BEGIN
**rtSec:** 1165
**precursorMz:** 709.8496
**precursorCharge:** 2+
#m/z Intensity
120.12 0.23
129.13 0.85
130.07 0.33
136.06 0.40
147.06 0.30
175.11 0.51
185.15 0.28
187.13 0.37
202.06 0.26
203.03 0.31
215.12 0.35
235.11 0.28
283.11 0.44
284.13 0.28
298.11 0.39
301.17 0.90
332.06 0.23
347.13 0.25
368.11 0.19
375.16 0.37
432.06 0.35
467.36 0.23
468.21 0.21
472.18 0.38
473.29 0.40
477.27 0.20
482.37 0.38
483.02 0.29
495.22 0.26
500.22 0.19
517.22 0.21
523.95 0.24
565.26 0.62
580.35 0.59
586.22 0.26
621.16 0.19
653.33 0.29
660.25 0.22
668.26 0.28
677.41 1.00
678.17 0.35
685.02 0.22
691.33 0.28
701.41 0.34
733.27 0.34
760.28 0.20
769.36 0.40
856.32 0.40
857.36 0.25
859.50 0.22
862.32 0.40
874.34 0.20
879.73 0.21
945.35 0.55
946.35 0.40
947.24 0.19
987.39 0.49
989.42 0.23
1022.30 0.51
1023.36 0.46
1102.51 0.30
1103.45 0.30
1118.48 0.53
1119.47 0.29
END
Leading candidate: NSVMMSGFPHAIK
Assignment confidence: confident, 99%
Other possibilities: none found
PTMs: none
Formula: C62H99N17O17S2
Intensity explained: 32%
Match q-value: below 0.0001
Measured neutral mass: 1417.685 Da
Residues whose order the peaks leave open: N1-S2, G7-F8, H10-A11
Marked peaks:
b3+ 301.17
y1-H2O+ 129.13
y5+ 565.26
b11++ 580.35
y10+ 1118.48
y9+ 987.39
b3-H2O+ 283.11
y8+ 856.32
y7+ 769.36
b4+ 432.06
y1+ 147.06
y10+ M+1 1119.47
b2+ 202.06
y8+ M+1 857.36
imm. F 120.12
y4+ 468.21

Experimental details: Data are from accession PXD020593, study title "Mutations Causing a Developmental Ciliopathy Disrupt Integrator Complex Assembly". Species listed for the study: Drosophila melanogaster and Homo sapiens. Sample conditions: strain: S2. Proteins were proteolysed with trypsin. Data acquired on Orbitrap Fusion. MS2 resolution: low (0.5 m/z tolerance).